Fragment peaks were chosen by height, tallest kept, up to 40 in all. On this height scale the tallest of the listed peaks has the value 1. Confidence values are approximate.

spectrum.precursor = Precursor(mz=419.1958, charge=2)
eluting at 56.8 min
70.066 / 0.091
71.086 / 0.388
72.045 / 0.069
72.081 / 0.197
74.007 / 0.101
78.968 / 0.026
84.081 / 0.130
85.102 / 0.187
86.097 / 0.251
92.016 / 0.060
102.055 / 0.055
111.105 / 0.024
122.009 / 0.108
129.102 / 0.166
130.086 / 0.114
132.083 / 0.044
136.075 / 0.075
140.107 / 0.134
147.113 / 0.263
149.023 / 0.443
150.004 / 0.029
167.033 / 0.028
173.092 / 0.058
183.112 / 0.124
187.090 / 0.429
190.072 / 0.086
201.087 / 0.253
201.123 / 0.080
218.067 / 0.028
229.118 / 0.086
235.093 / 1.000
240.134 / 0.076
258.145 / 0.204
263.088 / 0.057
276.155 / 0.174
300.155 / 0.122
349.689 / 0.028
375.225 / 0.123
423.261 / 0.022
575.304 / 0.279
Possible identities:
#1 C[Methylthio]IAEVEK, probability 0.95
Intensity explained: 60% | Bond coverage: 4 of 6 | Source protein: Albumin (ALB, P02769) | Position in protein: 312-318 | Organism: Bos taurus | Precursor neutral mass: 836.377 Da | Order not fixed by the main ion series: C1-I2, A3-E4
Ions assigned:
mz,ion
147.113,y1
276.155,y2
375.225,y3
575.304,y5
263.088,b2
129.102,y1-H2O
130.086,y1-NH3
258.145,y2-H2O
122.009,a1
235.093,a2
173.092,int. AE-CO
201.087,int. AE
201.123,int. EV-CO
229.118,int. EV
300.155,int. AEV
72.081,immonium V
84.081,immonium K-NH3
86.097,immonium L/I
102.055,immonium E

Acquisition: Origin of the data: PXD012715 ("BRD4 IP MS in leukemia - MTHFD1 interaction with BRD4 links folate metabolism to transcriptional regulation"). The sample was taken from Homo sapiens. Recorded for this sample: material: nuclear extract of leukemia cells; treatment: anti-BRD4 pull-down; extract: BRD4 immunopurification, on-bead digest. Proteolytic enzyme: trypsin. Instrument used: Q Exactive. Fragmentation used: HCD.